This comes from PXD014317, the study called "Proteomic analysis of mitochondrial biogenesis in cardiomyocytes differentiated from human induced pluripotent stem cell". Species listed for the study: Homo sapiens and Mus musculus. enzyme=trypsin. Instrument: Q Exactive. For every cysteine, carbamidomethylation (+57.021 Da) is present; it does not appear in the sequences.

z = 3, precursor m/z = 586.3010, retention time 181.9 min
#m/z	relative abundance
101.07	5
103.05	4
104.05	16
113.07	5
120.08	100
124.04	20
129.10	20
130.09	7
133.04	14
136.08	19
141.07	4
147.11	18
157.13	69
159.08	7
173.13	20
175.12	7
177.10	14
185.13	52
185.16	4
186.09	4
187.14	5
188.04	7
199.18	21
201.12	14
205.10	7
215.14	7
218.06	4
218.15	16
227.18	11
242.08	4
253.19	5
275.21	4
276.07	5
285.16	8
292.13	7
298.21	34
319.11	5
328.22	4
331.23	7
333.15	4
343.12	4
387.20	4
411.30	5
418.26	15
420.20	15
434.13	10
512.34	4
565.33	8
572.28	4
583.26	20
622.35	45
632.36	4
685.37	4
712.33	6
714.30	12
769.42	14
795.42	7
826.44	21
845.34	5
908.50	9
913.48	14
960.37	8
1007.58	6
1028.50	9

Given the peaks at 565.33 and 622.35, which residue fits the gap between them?
Between the peaks lies a gap of 57.02, matching glycine (G), for which the residue mass is 57.02.

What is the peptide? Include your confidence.
1) AILITGCDSGFGFSLAK (99%)

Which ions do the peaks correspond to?
120.08 -> imm. F | 157.13 -> a2+ | 185.13 -> b2+ | 622.35 -> y6+ | 298.21 -> b3+ | 199.18 -> internal-IL-CO | 826.44 -> y8+ | 129.10 -> y1-H2O+ | 147.11 -> y1+ | 218.15 -> y2+ | 418.26 -> y4+ | 201.12 -> y2-NH3+ | 769.42 -> y7+ | 133.04 -> imm. C(cam) | 177.10 -> internal-GF-CO | 913.48 -> y9+ | 227.18 -> internal-IL | 434.13 -> internal-TGCD | 1028.50 -> y10+ | 565.33 -> y5+ | 331.23 -> y3+ | 159.08 -> internal-TG | 215.14 -> internal-IT | 130.09 -> y1-NH3+ | 292.13 -> internal-SGF | 205.10 -> internal-GF | 276.07 -> internal-CD | 187.14 -> internal-IT-CO | 411.30 -> b4+ | 218.06 -> internal-GC | 141.07 -> internal-TG-H2O | 328.22 -> internal-LIT | 512.34 -> b5+
Probable second peptide in the scan: GM(ox)GGAFVLVLYDEIKK (3+), giving 275.21 -> y2+ | 319.11 -> b4+ | 632.36 -> y5+ | 795.42 -> y6+ | 908.50 -> y7+ | 1007.58 -> y8+